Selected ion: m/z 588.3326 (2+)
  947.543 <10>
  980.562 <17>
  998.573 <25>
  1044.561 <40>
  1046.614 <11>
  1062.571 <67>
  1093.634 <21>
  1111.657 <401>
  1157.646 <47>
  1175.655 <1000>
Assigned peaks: 980.562 = b8-CH4SO; 1044.561 = b8; 1046.614 = y8; 1175.655 = p
Top hit: ELM[Oxidation]KRVRDL, probability 0.90
Modifications: oxidation on M3
Elemental formula: C49H90N16O15S
Monoisotopic mass: 1174.6492 Da
Precursor error: +1.2 ppm
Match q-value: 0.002
Measured neutral mass: 1174.651 Da
Order not shown by the fragments: L2-D8

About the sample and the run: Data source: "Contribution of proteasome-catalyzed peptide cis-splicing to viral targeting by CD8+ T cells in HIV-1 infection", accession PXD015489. The sample comes from Homo sapiens. Enzyme: none (no digestion step). Measurements were performed with Orbitrap Fusion Lumos as the instrument.